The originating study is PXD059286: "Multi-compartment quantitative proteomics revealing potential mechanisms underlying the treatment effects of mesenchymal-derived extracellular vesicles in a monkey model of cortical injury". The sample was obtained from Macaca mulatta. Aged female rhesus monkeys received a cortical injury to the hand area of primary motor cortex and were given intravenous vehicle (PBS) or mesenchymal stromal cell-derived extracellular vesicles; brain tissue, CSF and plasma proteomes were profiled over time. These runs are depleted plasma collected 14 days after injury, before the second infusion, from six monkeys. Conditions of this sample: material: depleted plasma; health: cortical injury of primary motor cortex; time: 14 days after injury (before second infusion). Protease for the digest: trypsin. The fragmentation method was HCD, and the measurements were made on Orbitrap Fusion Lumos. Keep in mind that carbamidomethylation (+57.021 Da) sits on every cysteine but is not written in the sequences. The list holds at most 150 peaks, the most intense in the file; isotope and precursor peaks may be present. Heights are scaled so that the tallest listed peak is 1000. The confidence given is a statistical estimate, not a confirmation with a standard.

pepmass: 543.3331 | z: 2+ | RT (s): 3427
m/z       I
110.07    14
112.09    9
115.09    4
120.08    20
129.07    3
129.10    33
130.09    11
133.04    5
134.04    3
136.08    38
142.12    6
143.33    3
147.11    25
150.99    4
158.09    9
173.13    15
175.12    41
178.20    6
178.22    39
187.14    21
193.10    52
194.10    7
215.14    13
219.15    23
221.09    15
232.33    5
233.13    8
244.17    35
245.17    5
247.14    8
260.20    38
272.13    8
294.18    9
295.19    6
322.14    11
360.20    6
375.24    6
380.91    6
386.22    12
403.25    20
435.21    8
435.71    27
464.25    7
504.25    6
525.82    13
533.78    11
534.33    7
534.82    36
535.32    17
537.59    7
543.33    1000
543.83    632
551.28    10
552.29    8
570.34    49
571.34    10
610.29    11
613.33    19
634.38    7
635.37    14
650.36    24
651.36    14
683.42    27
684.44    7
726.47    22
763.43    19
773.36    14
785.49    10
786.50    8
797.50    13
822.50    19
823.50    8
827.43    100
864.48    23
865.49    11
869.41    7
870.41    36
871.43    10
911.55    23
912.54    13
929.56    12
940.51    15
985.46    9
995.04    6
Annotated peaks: 175.12: y1 +R; 360.20: y3 +AN; 570.34: y5 +PI; 683.42: y6 +L; 247.14: b2 +FV; 403.25: b3 +R; 726.47: b6 +LPI; 797.50: b7 +A; 911.55: b8 +N; 158.09: y1-NH3; 272.13: y2-NH3; 822.50: y7-NH3; 386.22: b3-NH3; 219.15: a2; 534.33: precursor-H2O++; 534.82: precursor-NH3++; 543.33: precursor++; 112.09: immonium R-NH3; 120.08: immonium F; 535.32: precursor-NH3++ iso1; 543.83: precursor++ iso1; 571.34: y5 iso1; 823.50: y7-NH3 iso1
Sequence: FVRLPIANR
ID confidence: very strong, 99%
Elemental formula: C50H84N16O11; Monoisotopic mass: 1084.6505 Da; Backbone bonds with an ion: 6 of 8; Stretches of unproven order: F1-V2, P5-I6